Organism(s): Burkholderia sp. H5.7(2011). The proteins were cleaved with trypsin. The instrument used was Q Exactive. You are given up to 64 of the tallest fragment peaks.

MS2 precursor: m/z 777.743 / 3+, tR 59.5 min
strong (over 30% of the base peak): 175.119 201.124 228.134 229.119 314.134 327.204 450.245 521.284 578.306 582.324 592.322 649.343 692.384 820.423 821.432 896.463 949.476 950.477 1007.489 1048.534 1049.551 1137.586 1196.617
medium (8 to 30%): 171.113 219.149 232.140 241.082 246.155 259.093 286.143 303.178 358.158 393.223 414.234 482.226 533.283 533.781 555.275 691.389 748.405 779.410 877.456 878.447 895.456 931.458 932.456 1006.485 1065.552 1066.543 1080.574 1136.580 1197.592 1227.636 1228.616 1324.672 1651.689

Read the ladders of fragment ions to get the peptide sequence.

At charge 3+, a precursor m/z of 777.743 gives a neutral mass of 2330.207 Da.

y ions, from the C-terminus, starting at water plus a proton (19.018):
y1 175.119: +156.101 = R
y2 246.155: +71.036 = A
y3 393.223: +147.068 = F
y4 521.284: +128.061 = Q
y5 592.322: +71.038 = A
y6 691.389: +99.067 = V
y7 820.423: +129.034 = E
y8 949.476: +129.053 = E
y9 1048.534: +99.058 = V
Last y ion to MH+: 1282.68 = unidentified residues

The b-ion series, read from the N-terminus, with a start of 1.007 (one proton):
b1 171.113: +170.106 = L/I with the terminal +57.02
b2 228.134: +57.021 = G
b3 327.204: +99.070 = V
b4 414.234: +87.030 = S
b6 582.324: +168.090 = a gap consistent with A + P
b? 895.456: +313.132 = unidentified residues
b? 1065.552: +170.096 = a gap consistent with A + V, or G + L/I
b? 1136.580: +71.028 = A

b 1136.580 plus y 1048.534 differs from the neutral mass plus two protons by 147.11 = F

These singly charged ions give only part of the sequence: [Carbamidomethyl]-LGVS[gap 168.090][gap 313.132][gap 170.096]AFVEEVAQFAR. Read L as L or I.

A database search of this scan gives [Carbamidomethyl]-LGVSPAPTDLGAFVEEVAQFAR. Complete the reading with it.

168.090: PA, 168.090 by calculation
313.132: PTD, 313.127 by calculation
170.096: LG, 170.106 by calculation
Total: 2330.191 Da calculated, 2330.207 Da from the precursor.

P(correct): 85%
Matched peaks:
171.113	b1
175.119	y1
201.124	int(DL-CO)
228.134	b2
229.119	int(DL)
241.082	int(EE-H2O)
246.155	y2
259.093	int(EE)
314.134	int(PTD)
327.204	b3
393.223	y3
414.234	b4
482.226	int(PAPTD)
521.284	y4
555.275	int(PTDLGA)
582.324	b6
592.322	y5
691.389	y6
820.423	y7
877.456	b9-H2O
895.456	b9
931.458	y8-H2O
932.456	y8-NH3
949.476	y8
950.477	y18-H2O++
1048.534	y9
1065.552	b11
1136.580	b12